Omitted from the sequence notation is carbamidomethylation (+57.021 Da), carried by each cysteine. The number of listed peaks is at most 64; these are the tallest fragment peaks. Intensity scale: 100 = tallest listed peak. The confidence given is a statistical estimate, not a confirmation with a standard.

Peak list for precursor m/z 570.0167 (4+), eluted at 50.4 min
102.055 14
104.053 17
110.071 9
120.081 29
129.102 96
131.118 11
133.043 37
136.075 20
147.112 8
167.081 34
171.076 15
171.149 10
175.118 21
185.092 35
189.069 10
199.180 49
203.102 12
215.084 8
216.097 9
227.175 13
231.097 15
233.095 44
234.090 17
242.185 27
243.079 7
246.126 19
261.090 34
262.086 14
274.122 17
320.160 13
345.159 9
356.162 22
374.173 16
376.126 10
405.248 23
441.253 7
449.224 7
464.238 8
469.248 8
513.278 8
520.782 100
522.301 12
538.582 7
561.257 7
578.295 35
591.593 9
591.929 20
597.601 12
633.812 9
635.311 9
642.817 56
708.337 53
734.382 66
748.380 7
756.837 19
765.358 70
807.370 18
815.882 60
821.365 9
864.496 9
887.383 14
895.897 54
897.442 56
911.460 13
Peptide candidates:
  EMLICTNMEDLREQTHTR: very strong
Mods: only the fixed ones | Molecular formula: C91H153N29O33S3 | Monoisotopic mass: 2276.0348 Da | Intensity explained: 59% | Backbone bonds with an ion: 11 of 17 | Organism: Homo sapiens
Labelled peaks: 102.06 a1 | 104.05 immonium M | 110.07 immonium H | 133.04 immonium C(cam) | 175.12 y1 | 199.18 LI-28 internal | 216.10 TN internal | 227.18 LI internal | 233.10 a2 | 234.09 CT-28 internal | 243.08 b2-18 | 246.13 IC-28 internal | 261.09 b2 | 262.09 CT internal | 274.12 IC internal | 356.16 b3-18 | 374.17 b3 | 376.13 CTN internal | 464.24 y7^2 | 469.25 b4-18 | 520.78 y8^2 | 578.30 y9^2 | 597.60 y14^3 | 633.81 y10-18^2 | 642.82 y10^2 | 708.34 y11^2 | 756.84 y12-17^2 | 765.36 y12^2 | 807.37 y13-17^2 | 815.88 y13^2 | 887.38 y14-17^2 | 895.90 y14^2

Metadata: The sample was obtained from Homo sapiens. The proteins were cleaved with trypsin. These are HCD spectra.